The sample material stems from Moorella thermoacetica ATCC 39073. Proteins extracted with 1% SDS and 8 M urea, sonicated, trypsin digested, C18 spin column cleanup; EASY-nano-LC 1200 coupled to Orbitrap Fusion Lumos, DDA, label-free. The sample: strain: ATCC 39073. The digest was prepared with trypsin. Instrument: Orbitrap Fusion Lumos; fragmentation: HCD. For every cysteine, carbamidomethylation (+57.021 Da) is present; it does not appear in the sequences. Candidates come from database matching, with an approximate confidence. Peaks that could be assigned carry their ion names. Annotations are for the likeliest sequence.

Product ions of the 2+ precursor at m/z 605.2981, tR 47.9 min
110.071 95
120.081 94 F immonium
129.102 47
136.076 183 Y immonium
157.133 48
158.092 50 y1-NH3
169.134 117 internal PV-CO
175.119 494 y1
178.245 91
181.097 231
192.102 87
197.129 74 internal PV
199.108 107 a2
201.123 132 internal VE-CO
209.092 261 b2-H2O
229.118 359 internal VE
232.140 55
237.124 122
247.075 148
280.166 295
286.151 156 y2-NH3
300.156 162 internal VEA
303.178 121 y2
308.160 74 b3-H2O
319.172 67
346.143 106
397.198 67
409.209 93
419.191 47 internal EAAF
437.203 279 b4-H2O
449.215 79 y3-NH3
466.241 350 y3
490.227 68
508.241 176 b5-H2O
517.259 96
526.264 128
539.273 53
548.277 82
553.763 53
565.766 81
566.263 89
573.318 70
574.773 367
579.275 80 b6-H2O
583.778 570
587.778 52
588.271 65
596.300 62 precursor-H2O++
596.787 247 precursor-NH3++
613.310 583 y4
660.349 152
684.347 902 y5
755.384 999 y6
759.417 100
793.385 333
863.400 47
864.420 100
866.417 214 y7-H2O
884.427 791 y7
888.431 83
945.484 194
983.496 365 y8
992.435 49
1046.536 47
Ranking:
1. EPVEAAFYQR (very high, 99%)
Modified residues: none
Molecular formula: C55H80N14O17
Monoisotopic mass: 1208.5826 Da
Mass error: -0.8 ppm
Intensity explained: 63%
Cleavages seen: 8 of 9
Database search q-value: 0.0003
Precursor neutral mass: 1208.582 Da